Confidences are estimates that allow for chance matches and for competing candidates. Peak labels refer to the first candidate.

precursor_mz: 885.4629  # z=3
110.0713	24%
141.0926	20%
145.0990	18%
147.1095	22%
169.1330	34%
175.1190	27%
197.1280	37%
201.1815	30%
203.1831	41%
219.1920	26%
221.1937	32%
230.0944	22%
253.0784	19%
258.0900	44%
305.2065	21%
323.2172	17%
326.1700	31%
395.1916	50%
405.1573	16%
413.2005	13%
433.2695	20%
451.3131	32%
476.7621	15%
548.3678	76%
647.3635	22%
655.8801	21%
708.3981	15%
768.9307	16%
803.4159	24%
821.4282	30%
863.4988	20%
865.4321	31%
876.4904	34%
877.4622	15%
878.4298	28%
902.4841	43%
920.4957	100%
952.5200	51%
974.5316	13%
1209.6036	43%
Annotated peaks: internal PVE 326.1700, internal C[Carbamidomethyl]PF 405.1573, internal PVES 413.2005, b1 433.2695, y1 451.3131, y5²⁺ 476.7621, y2 548.3678, b3 647.3635, y3 708.3981, b5-H2O 803.4159, b5 821.4282, b6-H2O 902.4841, b6 920.4957, y5 952.5200, y7 1209.6036
ID: [iTRAQ8plex]-QVDSSVPVESLPC[Carbamidomethyl]PFC[Carbamidomethyl]PK[iTRAQ8plex] - 99%
Elemental formula: C103[13C]14H188N28[15N]2O35S2; Monoisotopic mass: 2653.3705 Da; Intensity explained: 45%; From protein: Coiled-coil domain-containing protein 81 (C7M84_011338, A0A423T1F0); Position in protein: 96-113; Observed mass: 2653.367 Da

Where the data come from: The sample is from Penaeus vannamei. Sample conditions: material: hepatopancreas; treatment: white spot syndrome virus infection; time: 12 h post infection. Protein digestion was performed with trypsin. Spectra from Q Exactive HF.